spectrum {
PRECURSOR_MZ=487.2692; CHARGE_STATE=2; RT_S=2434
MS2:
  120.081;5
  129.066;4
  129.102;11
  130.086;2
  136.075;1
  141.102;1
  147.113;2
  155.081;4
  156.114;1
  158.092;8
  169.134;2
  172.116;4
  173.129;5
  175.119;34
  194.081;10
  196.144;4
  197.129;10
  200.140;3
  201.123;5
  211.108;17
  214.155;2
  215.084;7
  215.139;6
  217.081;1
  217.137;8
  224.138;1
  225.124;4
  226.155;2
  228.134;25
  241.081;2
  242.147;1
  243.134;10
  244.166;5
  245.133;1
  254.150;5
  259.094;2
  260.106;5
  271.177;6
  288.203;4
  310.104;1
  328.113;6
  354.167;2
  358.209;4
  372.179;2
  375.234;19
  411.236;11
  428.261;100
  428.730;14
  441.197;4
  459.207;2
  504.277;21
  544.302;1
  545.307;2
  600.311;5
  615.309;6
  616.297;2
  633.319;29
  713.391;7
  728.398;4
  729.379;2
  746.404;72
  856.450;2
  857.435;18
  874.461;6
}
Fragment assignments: 175.119: y1, 288.203: y2, 375.234: y3, 504.277: y4, 633.319: y5, 746.404: y6, 874.461: y7, 228.134: b2, 158.092: y1-NH3, 271.177: y2-NH3, 358.209: y3-NH3, 615.309: y5-H2O, 616.297: y5-NH3, 728.398: y6-H2O, 729.379: y6-NH3, 856.450: y7-H2O, 857.435: y7-NH3, 428.730: y7-H2O++, 211.108: b2-NH3, 200.140: a2, 173.129: internal SI-CO, 201.123: internal SI, 215.139: internal LE-CO, 217.081: internal ES, 225.124: internal LE-H2O, 241.081: internal EE-H2O, 243.134: internal LE, 259.094: internal EE, 354.167: internal LEE-H2O, 372.179: internal LEE, 459.207: internal LEES
First choice: VQLEESIR
Match confidence: secure
Alternative assignments: none in contention
PTMs: none | Chemical formula: C41H72N12O15 | Calculated mass: 972.5240 Da | Share of listed intensity explained: 59% | Cleavages seen: 7 of 7 | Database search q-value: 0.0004 | Species: Treponema denticola | Stretches of unproven order: none

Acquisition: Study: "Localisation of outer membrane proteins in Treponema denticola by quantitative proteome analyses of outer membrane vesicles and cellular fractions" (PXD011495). In terms of species, the sample is from Treponema denticola ATCC 35405. The sample: strain: ATCC 35405. The proteins were cleaved with trypsin. The mass spectrometer was Q Exactive.